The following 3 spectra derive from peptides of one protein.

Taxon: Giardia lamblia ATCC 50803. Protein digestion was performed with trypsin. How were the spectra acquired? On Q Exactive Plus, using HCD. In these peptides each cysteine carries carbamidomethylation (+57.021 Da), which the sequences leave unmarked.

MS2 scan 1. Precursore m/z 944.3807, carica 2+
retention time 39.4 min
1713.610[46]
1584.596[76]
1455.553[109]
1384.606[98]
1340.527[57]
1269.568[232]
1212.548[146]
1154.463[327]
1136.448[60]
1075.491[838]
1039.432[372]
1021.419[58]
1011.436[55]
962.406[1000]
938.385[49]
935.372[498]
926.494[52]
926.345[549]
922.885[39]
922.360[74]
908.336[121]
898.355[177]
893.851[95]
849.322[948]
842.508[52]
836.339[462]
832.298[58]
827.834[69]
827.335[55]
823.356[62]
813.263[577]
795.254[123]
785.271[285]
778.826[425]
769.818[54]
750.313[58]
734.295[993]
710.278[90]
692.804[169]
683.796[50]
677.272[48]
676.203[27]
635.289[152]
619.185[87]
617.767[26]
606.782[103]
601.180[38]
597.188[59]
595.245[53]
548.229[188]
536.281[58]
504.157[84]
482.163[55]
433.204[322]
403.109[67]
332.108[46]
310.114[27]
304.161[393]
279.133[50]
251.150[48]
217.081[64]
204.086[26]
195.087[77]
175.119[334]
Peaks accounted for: y1+ (175.12) | y2+ (304.16) | y3+ (433.20) | y4+ (548.23) | y5+ (677.27) | y6+ (734.30) | y7+ (849.32) | y8+ (962.41) | y9+ (1075.49) | y10+ (1212.55) | y10++ (606.78) | y11+ (1269.57) | y11++ (635.29) | y12+ (1384.61) | y12++ (692.80) | y13++ (750.31) | y14++ (778.83) | y15++ (836.34) | y16++ (893.85) | b2+ (217.08) | b3+ (332.11) | b5+ (504.16) | b6+ (619.19) | b7+ (676.20) | b8+ (813.26) | b9+ (926.35) | b10+ (1039.43) | b11+ (1154.46) | b13+ (1340.53) | b14+ (1455.55) | b15+ (1584.60) | y7-NH3+ (832.30) | y12-H2O++ (683.80) | y14-H2O++ (769.82) | y15-H2O++ (827.34) | y15-NH3++ (827.83) | b6-H2O+ (601.18) | b8-H2O+ (795.25) | b9-H2O+ (908.34) | b10-H2O+ (1021.42) | b11-H2O+ (1136.45) | a8+ (785.27) | a9+ (898.36) | a10+ (1011.44) | parent-H2O++ (935.37) | internal GH (195.09) | internal HL (251.15) | internal DGH (310.11) | internal DDGD (403.11)
Rank 1: TDDGDDGHLIDGEDEER
Confidence: 0.99

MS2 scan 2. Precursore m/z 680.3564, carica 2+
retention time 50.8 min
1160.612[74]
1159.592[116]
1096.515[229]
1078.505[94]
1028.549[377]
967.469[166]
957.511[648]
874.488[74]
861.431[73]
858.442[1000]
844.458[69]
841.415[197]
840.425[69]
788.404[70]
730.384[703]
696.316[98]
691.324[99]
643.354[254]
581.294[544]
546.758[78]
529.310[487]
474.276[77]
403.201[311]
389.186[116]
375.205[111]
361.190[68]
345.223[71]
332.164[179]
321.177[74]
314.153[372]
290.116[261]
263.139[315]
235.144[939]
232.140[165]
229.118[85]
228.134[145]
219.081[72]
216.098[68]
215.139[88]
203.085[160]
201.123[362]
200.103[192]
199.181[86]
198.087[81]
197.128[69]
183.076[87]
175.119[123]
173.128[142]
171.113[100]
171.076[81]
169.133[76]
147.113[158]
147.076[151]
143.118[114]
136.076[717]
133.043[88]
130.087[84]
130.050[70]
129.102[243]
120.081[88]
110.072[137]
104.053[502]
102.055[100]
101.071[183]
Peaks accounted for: y1+ (175.12) | y2+ (232.14) | y3+ (345.22) | y5+ (529.31) | y6+ (643.35) | y7+ (730.38) | y8+ (858.44) | y9+ (957.51) | y10+ (1028.55) | y11+ (1159.59) | b2+ (201.12) | b3+ (332.16) | b4+ (403.20) | y8-H2O+ (840.43) | y8-NH3+ (841.42) | b3-H2O+ (314.15) | a2+ (173.13) | a4+ (375.21) | internal AV-CO (143.12) | internal AV (171.11) | internal QS-H2O (198.09) | internal MA (203.09) | internal QS (216.10) | internal SM (219.08) | internal VQ (228.13) | internal SMA (290.12) | internal SMAV (389.19) | Q immonium (101.07) | M immonium (104.05)
Rank 1: LSMAVQSNPSLGR
Confidence: 0.99

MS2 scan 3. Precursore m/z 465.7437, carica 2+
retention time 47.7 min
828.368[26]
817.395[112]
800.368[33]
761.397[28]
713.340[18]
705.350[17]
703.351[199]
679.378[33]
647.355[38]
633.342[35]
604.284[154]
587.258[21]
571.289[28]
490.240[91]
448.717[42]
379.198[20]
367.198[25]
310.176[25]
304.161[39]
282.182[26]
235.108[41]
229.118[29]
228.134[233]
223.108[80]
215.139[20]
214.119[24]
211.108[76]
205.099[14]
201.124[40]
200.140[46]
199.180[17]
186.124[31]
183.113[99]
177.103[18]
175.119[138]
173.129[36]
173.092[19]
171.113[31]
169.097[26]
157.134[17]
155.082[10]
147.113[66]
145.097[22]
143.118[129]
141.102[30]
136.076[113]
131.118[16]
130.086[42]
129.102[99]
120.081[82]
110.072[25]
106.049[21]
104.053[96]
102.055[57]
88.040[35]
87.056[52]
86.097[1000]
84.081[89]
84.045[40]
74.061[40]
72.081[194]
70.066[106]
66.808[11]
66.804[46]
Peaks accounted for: y1+ (175.12) | y2+ (304.16) | y3+ (490.24) | y4+ (604.28) | y5+ (703.35) | y6+ (817.40) | b2+ (228.13) | y4-NH3+ (587.26) | y6-NH3+ (800.37) | b2-NH3+ (211.11) | b3-NH3+ (310.18) | a2+ (200.14) | internal NV-CO (186.12) | internal NV (214.12) | V immonium (72.08) | E-H2O immonium (84.05) | L/I immonium (86.10) | N immonium (87.06) | E immonium (102.06)
Rank 1: LNVNWER
Confidence: 0.99

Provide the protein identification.
Ankyrin repeat protein 1 (GL50803_007268, A8B3N5, Giardia intestinalis).

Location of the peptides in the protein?
LNVNWER (529-535), TDDGDDGHLIDGEDEER (585-601), LSMAVQSNPSLGR (647-659).

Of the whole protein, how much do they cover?
37 of its 1156 residues (3%).